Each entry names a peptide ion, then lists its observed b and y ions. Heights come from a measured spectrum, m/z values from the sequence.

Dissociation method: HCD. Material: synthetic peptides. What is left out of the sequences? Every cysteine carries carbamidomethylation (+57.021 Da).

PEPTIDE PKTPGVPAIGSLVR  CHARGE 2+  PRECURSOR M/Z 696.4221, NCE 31
175.119 4 y1
226.155 66 b2
327.203 48 b3
406.753 4 y8++
531.325 3 y5
533.324 9 y11++
580.345 8 b6
583.848 9 y12++
644.409 2 y6
647.896 4 y13++
715.446 1 y7
812.499 61 y8
911.567 3 y9
968.589 7 y10
1065.641 100 y11
1166.689 31 y12

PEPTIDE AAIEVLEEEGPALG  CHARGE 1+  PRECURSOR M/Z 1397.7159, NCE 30
143.081 2 b2
189.123 3 y2
256.166 20 b3
357.213 28 y4
385.208 84 b4
414.235 10 y5
484.277 100 b5
543.277 4 y6
597.361 43 b6
672.320 5 y7
726.403 34 b7
855.446 25 b8
984.488 10 b9
1041.510 9 b10

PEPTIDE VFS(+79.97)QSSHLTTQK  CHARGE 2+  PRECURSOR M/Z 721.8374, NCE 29
147.113 60 y1
247.144 52 b2
275.171 56 y2
376.219 71 y3
414.142 15 b3
477.267 87 y4
515.270 31 y9++
590.351 50 y5
598.769 44 y10++
727.410 31 y6
814.442 74 y7
901.474 100 y8
966.408 13 b8
1029.532 54 y9
1196.531 35 y10

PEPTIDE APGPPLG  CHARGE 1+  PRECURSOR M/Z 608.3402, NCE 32
169.097 9 b2
226.119 8 b3
286.176 22 y3
323.171 18 b4
383.229 100 y4
420.224 5 b5
440.250 27 y5
533.308 16 b6
537.303 43 y6

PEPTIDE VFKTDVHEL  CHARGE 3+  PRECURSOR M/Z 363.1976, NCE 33
132.102 19 y1
247.144 2 b2
261.145 4 y2
375.239 1 b3
398.203 100 y3
421.224 17 y7++
494.759 5 y8++
497.272 40 y4
591.314 13 b5
612.299 15 y5
690.382 2 b6
713.346 66 y6
841.441 14 y7

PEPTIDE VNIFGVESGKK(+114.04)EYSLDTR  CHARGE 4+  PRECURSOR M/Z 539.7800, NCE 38
175.119 9 y1
214.119 36 b2
276.167 100 y2
327.203 4 b3
391.194 9 y3
504.278 10 y4
531.293 3 b5
591.310 25 y5
627.328 8 y9++
655.839 10 y10++
699.355 19 y11++
754.373 22 y6
763.876 11 y12++
783.402 1 b13++
813.410 6 y13++
841.921 16 y14++
883.416 25 y7
915.455 10 y15++
1125.553 18 y8
1253.648 2 y9
1310.670 4 y10
1397.702 4 y11
1526.745 1 y12

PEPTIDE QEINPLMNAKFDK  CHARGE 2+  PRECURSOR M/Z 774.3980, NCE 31
147.113 12 y1
258.108 52 b2
262.140 12 y2
371.193 23 b3
409.208 20 y3
427.215 1 y7++
483.758 1 y8++
485.235 9 b4
532.284 29 y9++
537.303 12 y4
582.288 1 b5
589.305 11 y10++
608.340 10 y5
645.847 4 y11++
695.372 1 b6
701.345 4 b12++
710.369 5 y12++
722.383 24 y6
853.424 30 y7
966.508 11 y8
1011.493 1 b9
1063.560 100 y9
1177.603 37 y10
1290.688 24 y11
1401.683 2 b12

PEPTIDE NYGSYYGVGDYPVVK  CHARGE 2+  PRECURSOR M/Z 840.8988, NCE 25
147.113 8 y1
246.181 10 y2
278.114 53 b2
335.135 18 b3
345.250 2 y3
422.167 18 b4
442.302 39 y4
548.787 2 y10++
585.230 8 b5
605.366 33 y5
630.319 1 y11++
702.346 2 y13++
748.294 9 b6
777.414 71 y7
783.877 8 y14++
805.315 3 b7
876.483 17 y8
904.384 7 b8
933.504 100 y9
1076.432 3 b10
1096.567 76 y10
1239.495 4 b11
1259.631 34 y11
1346.663 22 y12
1403.684 63 y13
1435.616 2 b13
1534.685 2 b14